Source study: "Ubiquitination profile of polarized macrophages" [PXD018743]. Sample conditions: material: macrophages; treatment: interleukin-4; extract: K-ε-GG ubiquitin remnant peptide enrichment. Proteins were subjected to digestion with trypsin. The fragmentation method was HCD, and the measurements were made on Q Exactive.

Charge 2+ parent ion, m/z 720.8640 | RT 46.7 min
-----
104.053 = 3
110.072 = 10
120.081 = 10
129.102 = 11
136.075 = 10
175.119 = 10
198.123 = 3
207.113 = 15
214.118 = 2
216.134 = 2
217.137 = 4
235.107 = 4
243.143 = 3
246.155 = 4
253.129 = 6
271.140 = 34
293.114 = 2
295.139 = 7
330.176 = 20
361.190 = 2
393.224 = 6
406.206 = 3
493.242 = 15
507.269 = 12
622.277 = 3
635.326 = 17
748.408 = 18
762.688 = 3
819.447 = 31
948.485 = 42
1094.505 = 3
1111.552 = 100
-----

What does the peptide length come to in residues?
11 residues long.

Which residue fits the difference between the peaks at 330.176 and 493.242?
The match is tyrosine (Y): gap 163.066, residue mass 163.063.

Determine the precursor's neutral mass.
The m/z less the proton mass (1.00728), all multiplied by 2, is 1439.713 Da.

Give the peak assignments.
120.081 imm F, 136.075 imm Y, 175.119 y1, 246.155 y2, 293.114 internal YE, 330.176 b2, 393.224 y3, 406.206 internal K(gg)Y, 493.242 b3, 507.269 y4, 622.277 b4, 635.326 y5, 748.408 y6, 819.447 y7, 948.485 y8, 1111.552 y9

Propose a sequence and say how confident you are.
1) SK(gg)YEALQNFAR: 99%

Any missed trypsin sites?
The peptide contains none.

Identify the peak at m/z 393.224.
m/z 393.224 is identified as y3, representing the last 3 residues (FAR), charge 1+.

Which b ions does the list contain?
b2, b3 and b4.

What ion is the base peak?
At m/z 1111.552 the ion is y9, which denotes the last 9 residues (YEALQNFAR), charge 1+.